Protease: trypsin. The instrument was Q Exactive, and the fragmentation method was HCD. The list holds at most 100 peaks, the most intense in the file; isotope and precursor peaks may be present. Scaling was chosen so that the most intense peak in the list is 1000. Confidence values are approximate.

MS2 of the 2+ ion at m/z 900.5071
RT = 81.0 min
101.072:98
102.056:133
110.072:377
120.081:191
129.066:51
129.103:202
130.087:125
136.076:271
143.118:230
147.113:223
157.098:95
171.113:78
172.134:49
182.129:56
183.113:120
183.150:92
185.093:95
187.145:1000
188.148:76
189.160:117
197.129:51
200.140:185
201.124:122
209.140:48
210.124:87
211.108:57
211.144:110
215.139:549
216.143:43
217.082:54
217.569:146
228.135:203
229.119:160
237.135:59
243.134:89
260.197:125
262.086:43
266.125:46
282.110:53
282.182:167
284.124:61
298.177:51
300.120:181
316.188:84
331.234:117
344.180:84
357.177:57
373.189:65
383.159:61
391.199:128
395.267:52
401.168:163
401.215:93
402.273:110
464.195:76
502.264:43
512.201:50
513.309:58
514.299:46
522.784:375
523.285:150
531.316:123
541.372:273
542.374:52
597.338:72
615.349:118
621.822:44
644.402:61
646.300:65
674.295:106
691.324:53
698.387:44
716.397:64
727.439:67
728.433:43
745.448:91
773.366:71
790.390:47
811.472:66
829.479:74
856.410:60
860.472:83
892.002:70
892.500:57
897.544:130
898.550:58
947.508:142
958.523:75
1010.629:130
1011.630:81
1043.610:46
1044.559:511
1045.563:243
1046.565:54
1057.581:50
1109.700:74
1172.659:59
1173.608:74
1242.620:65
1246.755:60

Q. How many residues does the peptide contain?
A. 16 residues in total.

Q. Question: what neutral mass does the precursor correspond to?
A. M = (m/z − 1.00728) × 2 = 1799.000 Da.

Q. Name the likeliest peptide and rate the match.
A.
1. QVYYHVLGLGEPLALK | 99%

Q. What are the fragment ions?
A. a1 (101.072) | E immonium (102.056) | H immonium (110.072) | y1-H2O (129.103) | y1-NH3 (130.087) | Y immonium (136.076) | y1 (147.113) | a2 (200.140) | b2-H2O (210.124) | b2-NH3 (211.108) | b2 (228.135) | y2 (260.197) | int(PLA) (282.182) | int(GEP) (284.124) | y3 (331.234) | int(GLGE) (357.177) | b3-H2O (373.189) | b3 (391.199) | int(PLAL) (395.267) | int(YYH) (464.195) | y5 (541.372) | y5 M+1 (542.374) | b5-NH3 (674.295) | b5 (691.324) | y7 (727.439) | b6-NH3 (773.366) | b6 (790.390) | precursor-NH3++ (892.002) | precursor-NH3++ M+1 (892.500) | y9 (897.544) | y9 M+1 (898.550) | y10 (1010.629) | y10 M+1 (1011.630) | y11 (1109.700) | b11-NH3 (1242.620) | y12 (1246.755)

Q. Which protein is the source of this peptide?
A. Nurim (NRM, Q8IXM6), residues 169 to 184.

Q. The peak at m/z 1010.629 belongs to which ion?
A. The m/z 1010.629 peak is y10, meaning the last 10 residues (LGLGEPLALK), charge 1+.